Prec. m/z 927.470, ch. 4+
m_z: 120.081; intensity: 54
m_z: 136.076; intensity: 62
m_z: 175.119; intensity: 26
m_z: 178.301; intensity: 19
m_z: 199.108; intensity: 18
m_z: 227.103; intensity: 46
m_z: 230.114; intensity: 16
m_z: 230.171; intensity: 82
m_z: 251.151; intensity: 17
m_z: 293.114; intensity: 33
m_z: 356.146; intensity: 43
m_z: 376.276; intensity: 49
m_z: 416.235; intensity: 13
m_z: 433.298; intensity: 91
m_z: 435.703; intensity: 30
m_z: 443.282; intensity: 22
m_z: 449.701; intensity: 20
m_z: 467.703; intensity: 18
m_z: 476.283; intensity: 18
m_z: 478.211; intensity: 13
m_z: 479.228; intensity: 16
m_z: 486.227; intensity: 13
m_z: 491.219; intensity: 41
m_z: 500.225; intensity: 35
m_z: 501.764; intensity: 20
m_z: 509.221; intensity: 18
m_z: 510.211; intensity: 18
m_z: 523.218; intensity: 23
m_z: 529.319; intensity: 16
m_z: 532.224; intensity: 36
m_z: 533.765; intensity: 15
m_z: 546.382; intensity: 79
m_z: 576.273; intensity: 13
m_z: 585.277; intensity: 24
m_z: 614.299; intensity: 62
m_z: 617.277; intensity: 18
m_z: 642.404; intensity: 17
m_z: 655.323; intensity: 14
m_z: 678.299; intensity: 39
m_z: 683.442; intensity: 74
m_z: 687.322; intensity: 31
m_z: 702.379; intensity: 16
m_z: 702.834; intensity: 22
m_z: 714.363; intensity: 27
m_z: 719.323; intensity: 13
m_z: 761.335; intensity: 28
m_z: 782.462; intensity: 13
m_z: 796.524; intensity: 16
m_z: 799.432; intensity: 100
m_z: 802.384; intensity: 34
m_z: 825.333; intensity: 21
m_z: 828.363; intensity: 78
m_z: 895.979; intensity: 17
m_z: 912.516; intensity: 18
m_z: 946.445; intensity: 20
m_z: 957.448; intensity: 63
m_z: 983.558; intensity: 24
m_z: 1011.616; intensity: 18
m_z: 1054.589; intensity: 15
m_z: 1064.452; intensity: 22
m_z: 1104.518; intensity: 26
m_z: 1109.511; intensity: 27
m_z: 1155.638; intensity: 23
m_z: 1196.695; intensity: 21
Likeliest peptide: (tmt)-M(ox)GEDM(ox)HTIGFGIYEVPEELTGQTNIHLGK(tmt) - 90%
PTMs: a TMT 6/10/11-plex tag on the N-terminus, oxidation on M1, oxidation on M5 and a TMT 6/10/11-plex tag on K29; Molecular formula: C157[13C]8H258N38[15N]2O52S2; Calculated mass: 3705.8424 Da; Backbone bonds with an ion: 12 of 28; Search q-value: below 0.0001; Precursor neutral mass: 3705.851 Da
Identified fragments: 433.298 = y2; 230.171 = cleaved tag; 546.382 = y3; 683.442 = y4; 136.076 = immonium Y; 614.299 = b4-CH4SO; 120.081 = immonium F; 376.276 = y1; 356.146 = internal-PEE; 678.299 = b4; 532.224 = b7++; 761.335 = b5-CH4SO; 523.218 = b7-H2O++; 1196.695 = y9; 825.333 = b5; 617.277 = b9++; 1011.616 = y7; 796.524 = y5; 719.323 = b11++

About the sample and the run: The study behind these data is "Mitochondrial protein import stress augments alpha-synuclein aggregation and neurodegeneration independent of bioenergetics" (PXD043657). This one is from Mus musculus. Sample details: material: spinal cord, Triton X-100 insoluble fraction; extract: 0.5% Triton X-100 insoluble fraction. Peptides were produced with trypsin as the protease. Instrument = Orbitrap Fusion Lumos.